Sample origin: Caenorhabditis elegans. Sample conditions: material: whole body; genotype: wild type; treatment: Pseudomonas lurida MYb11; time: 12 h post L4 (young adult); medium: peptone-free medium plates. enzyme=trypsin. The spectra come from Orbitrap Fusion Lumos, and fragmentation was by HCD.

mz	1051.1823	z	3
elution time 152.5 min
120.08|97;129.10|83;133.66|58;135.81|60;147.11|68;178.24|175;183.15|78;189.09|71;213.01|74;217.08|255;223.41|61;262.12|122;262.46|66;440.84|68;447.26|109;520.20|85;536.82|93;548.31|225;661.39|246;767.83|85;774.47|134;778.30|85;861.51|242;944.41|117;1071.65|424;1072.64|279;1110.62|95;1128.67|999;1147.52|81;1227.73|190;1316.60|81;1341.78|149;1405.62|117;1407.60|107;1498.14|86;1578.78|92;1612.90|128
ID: SEMTAEELAAKEDEEFNVGPLSILTNSVK, probability 0.99
Bond coverage: 15 of 28 | Protein's organism: Caenorhabditis elegans | Residues whose order the peaks leave open: S1-E2, M3-A5, L8-D13, E15-F16, P20-L21, N26-V28
Identified fragments: {"147.11": "y1", "447.26": "y4", "548.31": "y5", "661.39": "y6", "774.47": "y7", "861.51": "y8", "1071.65": "y10", "1128.67": "y11", "1227.73": "y12", "1341.78": "y13", "217.08": "b2", "520.20": "b5", "778.30": "b7", "1405.62": "b13", "767.83": "b14²⁺", "129.10": "y1-H2O", "944.41": "b9-H2O", "189.09": "a2", "262.12": "internal FN", "120.08": "F immonium"}